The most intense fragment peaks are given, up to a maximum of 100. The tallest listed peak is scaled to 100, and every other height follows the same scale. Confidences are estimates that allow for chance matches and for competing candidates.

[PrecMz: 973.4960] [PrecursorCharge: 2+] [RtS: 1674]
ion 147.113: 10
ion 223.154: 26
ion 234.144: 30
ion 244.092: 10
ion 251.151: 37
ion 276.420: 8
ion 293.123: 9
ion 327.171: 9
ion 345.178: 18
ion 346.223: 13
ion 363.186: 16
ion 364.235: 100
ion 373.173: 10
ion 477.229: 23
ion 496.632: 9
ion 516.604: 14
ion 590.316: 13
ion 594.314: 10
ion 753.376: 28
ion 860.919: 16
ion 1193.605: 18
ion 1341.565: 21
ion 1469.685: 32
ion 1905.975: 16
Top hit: ILHLKDEQTDYLNESK - confident
Elemental formula: C85H136N22O30
Theoretical neutral mass: 1944.9793 Da
Share of listed intensity explained: 82%
Bonds covered: 9 of 15
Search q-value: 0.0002
Taxon: Madurella mycetomatis
Peaks accounted for: 147.113: y1 | 223.154: int. LH-CO | 234.144: y2 | 244.092: int. NE | 251.151: int. LH | 345.178: y3-H2O | 346.223: b3-H2O | 363.186: y3 | 364.235: b3 | 373.173: int. KDE | 477.229: y4 | 590.316: y5 | 753.376: y6 | 1193.605: b10 | 1341.565: y11 | 1469.685: y12

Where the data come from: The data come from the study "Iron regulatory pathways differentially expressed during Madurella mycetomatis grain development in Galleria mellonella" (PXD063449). The material is from Madurella mycetomatis. Sample conditions: strain: MM55; material: mycelia; treatment: iron limitation; time: 7 days; medium: iron-deplete yeast nitrogen base with glucose and glutamine, pH 6.5; extract: SDS lysate, FASP tryptic digest. Digestion protease: trypsin. The fragmentation method was HCD, and the measurements were made on Q Exactive.